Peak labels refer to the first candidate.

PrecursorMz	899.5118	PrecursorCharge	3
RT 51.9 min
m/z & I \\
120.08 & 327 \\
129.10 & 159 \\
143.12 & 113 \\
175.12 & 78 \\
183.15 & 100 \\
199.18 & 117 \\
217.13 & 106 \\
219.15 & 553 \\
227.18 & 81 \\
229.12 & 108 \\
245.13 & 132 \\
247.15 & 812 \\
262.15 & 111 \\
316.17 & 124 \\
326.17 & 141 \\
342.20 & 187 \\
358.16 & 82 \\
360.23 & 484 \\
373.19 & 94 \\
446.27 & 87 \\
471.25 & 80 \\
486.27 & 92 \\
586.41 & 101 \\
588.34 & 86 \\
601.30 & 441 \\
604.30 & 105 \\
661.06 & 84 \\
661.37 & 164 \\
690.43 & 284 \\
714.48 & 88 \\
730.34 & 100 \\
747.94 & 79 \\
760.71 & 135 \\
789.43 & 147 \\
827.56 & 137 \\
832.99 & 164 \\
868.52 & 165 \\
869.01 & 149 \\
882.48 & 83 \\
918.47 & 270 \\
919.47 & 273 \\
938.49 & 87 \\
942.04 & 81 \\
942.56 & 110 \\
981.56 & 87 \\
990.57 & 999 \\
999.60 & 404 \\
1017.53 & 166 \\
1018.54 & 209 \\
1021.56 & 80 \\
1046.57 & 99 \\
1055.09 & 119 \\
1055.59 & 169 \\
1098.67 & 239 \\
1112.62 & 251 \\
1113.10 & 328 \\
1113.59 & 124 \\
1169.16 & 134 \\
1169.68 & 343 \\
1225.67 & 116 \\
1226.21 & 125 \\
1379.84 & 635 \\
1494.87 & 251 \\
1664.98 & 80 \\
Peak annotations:
- y5, 586.41
- y6, 714.48
- y7, 827.56
- y8, 942.56
- y9, 999.60
- y10, 1098.67
- y11, 1169.68
- y13, 1379.84
- y13 2+, 690.43
- y14, 1494.87
- y14 2+, 747.94
- y16, 1664.98
- y16 2+, 832.99
- y17 2+, 868.52
- y18 2+, 942.04
- y19 2+, 990.57
- y20 2+, 1055.09
- y21 2+, 1112.62
- y22 2+, 1169.16
- y23 2+, 1225.67
- b2, 247.15
- b3, 360.23
- b5, 588.34
- y1-H2O, 129.10
- y19-H2O 2+, 981.56
- y20-NH3 2+, 1046.57
- a2, 219.15
- internal-LL-CO, 199.18
- internal-PF-CO, 217.13
- internal-LL, 227.18
- internal-LD, 229.12
- internal-PF, 245.13
- internal-PFA, 316.17
- internal-IDP, 326.17
- internal-LLD, 342.20
- internal-LDE, 358.16
- internal-PFAG, 373.19
- internal-PFAGI, 486.27
- internal-PFAGID, 601.30
- immonium F, 120.08
- y20 2+ iso1, 1055.59
Candidates: {"FVLLDEPFAGIDPLAVGDIQGLIRK": "confident"}
Modifications: none
Molecular formula: C126H202N30O35
Monoisotopic mass: 2695.4949 Da
Intensity explained: 74%
Bonds covered: 17 of 24
Order taken from the database: F1-V2, G10-I11, P13-L14, G21-K25
Probably mixed in: IAPLDLDAVDTLGLSGHDIAAMTNGLVEQSQALSR [z=4] - y1 175.12, y2 262.15, y4 446.27, y6 661.37, y7 789.43, y8 918.47, y9 1017.53

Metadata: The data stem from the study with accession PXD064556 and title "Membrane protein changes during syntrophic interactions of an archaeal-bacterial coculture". Organisms in this study: Nitratidesulfovibrio vulgaris str. Hildenborough and Methanococcus maripaludis S2. The sample: material: whole cells; medium: CCMA medium, anaerobic, 37 °C; time: stationary phase. The digest was prepared with trypsin. Fragmentation: HCD; instrument: Orbitrap Exploris 480.